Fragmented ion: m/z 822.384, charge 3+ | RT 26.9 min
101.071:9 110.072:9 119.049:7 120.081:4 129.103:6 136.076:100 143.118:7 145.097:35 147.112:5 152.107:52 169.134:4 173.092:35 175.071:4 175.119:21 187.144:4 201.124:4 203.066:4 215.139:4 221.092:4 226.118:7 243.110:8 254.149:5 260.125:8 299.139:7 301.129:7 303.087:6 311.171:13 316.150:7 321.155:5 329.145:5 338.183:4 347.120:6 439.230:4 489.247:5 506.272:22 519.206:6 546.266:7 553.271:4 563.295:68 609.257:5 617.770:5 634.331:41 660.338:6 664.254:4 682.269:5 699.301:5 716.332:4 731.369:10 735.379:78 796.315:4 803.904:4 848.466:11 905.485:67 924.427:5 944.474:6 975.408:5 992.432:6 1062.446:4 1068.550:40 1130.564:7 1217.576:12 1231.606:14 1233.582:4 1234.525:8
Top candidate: TASSGDYNK[+68.0262]NQYYGITAGPAYR - 99%
Molecular formula: C109H157N29O37 | Monoisotopic mass: 2464.1295 Da | Bond coverage: 16 of 21 | Taxon: Escherichia coli | Order taken from the database: T1-A2, S4-D6, N10-Q11, P19-A20
Peaks accounted for:
* 101.071 = Q immonium
* 136.076 = Y immonium
* 145.097 = a2
* 173.092 = b2
* 175.071 = internal SS
* 175.119 = y1
* 187.144 = internal IT-CO
* 215.139 = internal IT
* 221.092 = internal YG
* 226.118 = internal AGP
* 243.110 = internal NQ
* 260.125 = b3
* 311.171 = internal NK[+68.0262]
* 321.155 = y2-NH3
* 329.145 = b4-H2O
* 338.183 = y2
* 347.120 = internal SSGD
* 439.230 = internal K[+68.0262]NQ
* 489.247 = y4-NH3
* 506.272 = y4
* 519.206 = b6
* 546.266 = y5-NH3
* 553.271 = internal NK[+68.0262]NQ
* 563.295 = y5
* 609.257 = b11-NH3^2
* 617.770 = b11^2
* 634.331 = y6
* 664.254 = b7-H2O
* 682.269 = b7
* 699.301 = b12^2
* 735.379 = y7
* 796.315 = b8
* 848.466 = y8
* 905.485 = y9
* 975.408 = b9-NH3
* 992.432 = b9
* 1068.550 = y10
* 1231.606 = y11
* 1234.525 = b11

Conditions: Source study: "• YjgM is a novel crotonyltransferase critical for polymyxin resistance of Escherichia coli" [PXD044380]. The analysed material came from Escherichia coli. The study asks whether lysine crotonylation occurs in Escherichia coli and how the crotonyltransferase YjgM affects polymyxin resistance through crotonylation of PmrA. Crotonylated peptides were enriched from whole-cell protein digests and analysed by LC-MS/MS. Only one wild-type run is deposited here. Experimental condition: material: whole-cell protein; genotype: wild type; extract: crotonyl-lysine peptide enrichment. Enzymatic digestion was performed using trypsin. Peptides were fragmented with HCD and the spectra were recorded on Q Exactive.